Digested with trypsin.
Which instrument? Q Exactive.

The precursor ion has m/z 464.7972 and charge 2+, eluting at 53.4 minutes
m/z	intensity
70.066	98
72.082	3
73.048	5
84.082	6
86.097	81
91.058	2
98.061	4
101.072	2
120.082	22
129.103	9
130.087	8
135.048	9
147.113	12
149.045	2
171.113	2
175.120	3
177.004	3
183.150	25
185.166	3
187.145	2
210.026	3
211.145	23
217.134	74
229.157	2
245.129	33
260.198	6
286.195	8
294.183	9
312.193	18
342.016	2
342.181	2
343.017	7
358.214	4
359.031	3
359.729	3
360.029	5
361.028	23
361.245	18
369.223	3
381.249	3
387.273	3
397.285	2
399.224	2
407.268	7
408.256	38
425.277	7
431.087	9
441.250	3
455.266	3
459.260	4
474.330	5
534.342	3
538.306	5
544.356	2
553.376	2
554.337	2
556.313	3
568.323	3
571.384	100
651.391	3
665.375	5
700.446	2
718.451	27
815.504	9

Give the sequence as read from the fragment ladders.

Precursor at m/z 464.7972 and 2+, hence neutral mass 927.580 Da.

y ladder, read from the C-terminal end, beginning with water plus a proton (19.018):
y1 147.113: +128.095 = K
y2 260.198: +113.085 = L/I
y3 361.245: +101.047 = T
y4 474.330: +113.085 = L/I
y5 571.384: +97.054 = P
y6 718.451: +147.067 = F
y7 815.504: +97.053 = P
How far from the last y ion to MH+? 113.08 = L/I

b ladder, read from the N-terminal end, beginning with a proton (1.007):
b2 211.145: +210.138 = a gap, perhaps L/I + P
b3 358.214: +147.069 = F
b4 455.266: +97.052 = P

The peptide assignment is LPFPITIK, for which the calculated mass is 927.579 Da. These steps cannot tell L from I.

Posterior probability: 99%
Explained peaks: 70.07 -> imm P, 84.08 -> imm K-17, 86.10 -> imm L/I, 120.08 -> imm F, 129.10 -> y1-18, 130.09 -> y1-17, 147.11 -> y1, 183.15 -> a2, 211.15 -> b2, 217.13 -> internal PF-28, 229.16 -> y4-17^2+, 245.13 -> internal PF, 260.20 -> y2, 286.20 -> y5^2+, 294.18 -> internal PIT-18, 312.19 -> internal PIT, 342.18 -> internal PFP, 358.21 -> b3, 359.73 -> y6^2+, 361.25 -> y3, 408.26 -> y7^2+, 425.28 -> internal PITI, 455.27 -> b4, 459.26 -> internal FPIT, 474.33 -> y4, 553.38 -> y5-18, 556.31 -> internal PFPIT, 571.38 -> y5, 651.39 -> b6-18, 700.45 -> y6-18, 718.45 -> y6, 815.50 -> y7